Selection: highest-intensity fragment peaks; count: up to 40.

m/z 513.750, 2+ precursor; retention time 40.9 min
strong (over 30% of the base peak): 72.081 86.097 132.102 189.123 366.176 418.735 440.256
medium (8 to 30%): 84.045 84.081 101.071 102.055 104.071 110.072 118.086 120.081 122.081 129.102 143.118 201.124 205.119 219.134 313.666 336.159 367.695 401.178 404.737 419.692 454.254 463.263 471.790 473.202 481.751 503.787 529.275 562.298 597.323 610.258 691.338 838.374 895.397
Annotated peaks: 132.102: y1 +L; 189.123: y2 +G; 336.159: y3 +M(+15.99); 366.176: b3 +VEH; 562.298: b5 +PV; 691.338: b6 +E; 838.374: b7 +M(+15.99); 419.692: b7++; 895.397: b8 +G; 597.323: y6-CH4SO; 201.124: a2; 481.751: precursor-CH4SO++; 72.081: imm. V; 84.045: imm. E-H2O; 86.097: imm. L/I; 102.055: imm. E; 110.072: imm. H
Potential peptides:
1. VEHPVEM(+15.99)GL 0.99
Modifications: oxidation on M7; Molecular formula: C44H71N11O15S; Calculated mass: 1025.4852 Da; Bonds covered: 5 of 8; Measured neutral mass: 1025.485 Da

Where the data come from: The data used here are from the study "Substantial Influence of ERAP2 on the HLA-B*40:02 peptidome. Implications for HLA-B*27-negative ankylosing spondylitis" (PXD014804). Sample from Homo sapiens. Recorded for this sample: strain: HMy2.C1R transfected with HLA-B*40:02; material: B lymphoblastoid cells; extract: HLA class I-bound peptides (W6/32 immunoaffinity, acid elution). The peptides were not produced by a protease digestion step. Acquisition: HCD on Q Exactive.